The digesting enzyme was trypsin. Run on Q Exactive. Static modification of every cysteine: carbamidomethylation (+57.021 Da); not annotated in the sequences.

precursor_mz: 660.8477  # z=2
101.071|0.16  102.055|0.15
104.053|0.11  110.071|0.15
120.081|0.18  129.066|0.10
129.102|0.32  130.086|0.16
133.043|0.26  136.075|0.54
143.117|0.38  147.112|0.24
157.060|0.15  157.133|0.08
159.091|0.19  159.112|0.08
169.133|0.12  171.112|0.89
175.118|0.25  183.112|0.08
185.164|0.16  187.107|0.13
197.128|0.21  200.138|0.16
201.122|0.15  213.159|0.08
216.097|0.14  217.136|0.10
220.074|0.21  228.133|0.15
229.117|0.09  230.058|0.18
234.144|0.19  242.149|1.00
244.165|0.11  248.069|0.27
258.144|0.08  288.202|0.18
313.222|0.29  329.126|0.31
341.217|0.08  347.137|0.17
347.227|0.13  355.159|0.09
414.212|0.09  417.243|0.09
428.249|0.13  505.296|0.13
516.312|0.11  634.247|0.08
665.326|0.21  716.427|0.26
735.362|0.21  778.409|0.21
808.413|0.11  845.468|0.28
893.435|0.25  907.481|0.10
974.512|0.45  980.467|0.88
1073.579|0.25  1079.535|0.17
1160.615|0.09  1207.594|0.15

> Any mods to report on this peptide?
Nope.

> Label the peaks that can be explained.
147.11: y1 +K
234.14: y2 +S
347.23: y3 +L
505.30: y5 +SA
665.33: y6 +C
778.41: y7 +L
893.44: y8 +D
980.47: y9 +S
1079.54: y10 +V
1207.59: y12 +GA
171.11: b2 +LG
242.15: b3 +A
341.22: b4 +V
428.25: b5 +S
129.10: y1-H2O
130.09: y1-NH3
143.12: a2
313.22: a4
228.13: int(GAV)
258.14: int(AVS)
133.04: Imm-C(cam)

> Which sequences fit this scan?
1. LGAVSDLCSALSK [0.99]

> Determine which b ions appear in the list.
b2, b3, b4 and b5.

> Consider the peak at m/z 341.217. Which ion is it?
The identity of the m/z 341.217 peak is b4: the first 4 residues (LGAV), charge 1+.

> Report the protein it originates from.
Ubiquitin carboxyl-terminal hydrolase 4 (usp4, A0A671VQB3), residues 531 to 543.